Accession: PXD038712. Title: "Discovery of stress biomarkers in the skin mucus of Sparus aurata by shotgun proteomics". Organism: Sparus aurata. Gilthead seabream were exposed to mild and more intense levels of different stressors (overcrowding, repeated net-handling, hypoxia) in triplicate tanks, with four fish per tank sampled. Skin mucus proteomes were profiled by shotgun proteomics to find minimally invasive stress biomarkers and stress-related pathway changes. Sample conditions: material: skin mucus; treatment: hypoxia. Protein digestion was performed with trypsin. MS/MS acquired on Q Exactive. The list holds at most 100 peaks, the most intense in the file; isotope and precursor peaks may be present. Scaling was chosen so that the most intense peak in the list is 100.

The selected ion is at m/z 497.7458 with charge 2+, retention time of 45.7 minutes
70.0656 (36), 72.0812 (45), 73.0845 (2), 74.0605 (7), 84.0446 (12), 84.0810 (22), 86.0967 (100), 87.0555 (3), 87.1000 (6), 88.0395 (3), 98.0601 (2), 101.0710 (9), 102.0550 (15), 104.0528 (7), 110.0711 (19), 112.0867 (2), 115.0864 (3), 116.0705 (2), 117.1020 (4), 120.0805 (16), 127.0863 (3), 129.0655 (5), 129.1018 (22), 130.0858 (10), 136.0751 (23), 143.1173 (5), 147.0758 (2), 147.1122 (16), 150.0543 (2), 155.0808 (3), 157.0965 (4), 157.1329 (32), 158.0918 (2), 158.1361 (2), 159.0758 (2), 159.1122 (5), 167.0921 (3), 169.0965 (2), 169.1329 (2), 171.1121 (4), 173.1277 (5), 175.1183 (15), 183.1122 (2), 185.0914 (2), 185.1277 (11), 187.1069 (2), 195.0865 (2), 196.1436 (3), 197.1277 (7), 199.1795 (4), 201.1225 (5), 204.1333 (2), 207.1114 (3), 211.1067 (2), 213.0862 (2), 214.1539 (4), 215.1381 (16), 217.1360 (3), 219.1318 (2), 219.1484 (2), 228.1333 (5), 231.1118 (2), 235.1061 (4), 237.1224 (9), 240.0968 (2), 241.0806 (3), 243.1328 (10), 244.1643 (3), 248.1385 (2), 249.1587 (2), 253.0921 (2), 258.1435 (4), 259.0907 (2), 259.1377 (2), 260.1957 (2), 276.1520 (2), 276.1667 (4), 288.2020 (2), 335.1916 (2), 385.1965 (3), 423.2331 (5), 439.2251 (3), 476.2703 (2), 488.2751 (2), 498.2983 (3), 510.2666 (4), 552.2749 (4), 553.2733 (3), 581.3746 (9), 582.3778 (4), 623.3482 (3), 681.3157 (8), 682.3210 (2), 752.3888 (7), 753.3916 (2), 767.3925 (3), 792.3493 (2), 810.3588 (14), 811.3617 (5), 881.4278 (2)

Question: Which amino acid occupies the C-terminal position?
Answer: Arginine, written R.

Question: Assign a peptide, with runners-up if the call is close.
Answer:
  ALEEEFTR (confident)

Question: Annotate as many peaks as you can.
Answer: imm(L/I) 86.0967 | a2 157.1329 | imm(F) 120.0805 | y1 175.1183 | imm(E) 102.0550 | y6 810.3588 | imm(E-H2O) 84.0446 | b2 185.1277 | y5 681.3157 | imm(T) 74.0605 | imm(L/I) 13C 87.1000 | y6 13C 811.3617 | y3 423.2331 | y4 552.2749 | y2 276.1667 | y5 13C 682.3210 | a2 13C 158.1361 | y1-NH3 158.0918 | y2-NH3 259.1377 | imm(R-NH3) 112.0867 | y6-H2O 792.3493
Likely interfering peptide: LEELAYTR, charge 2, m/z 497.76; its peaks: b2 243.1328 | y3 439.2251 | y4 510.2666 | y5 623.3482 | y6 752.3888 | y7 881.4278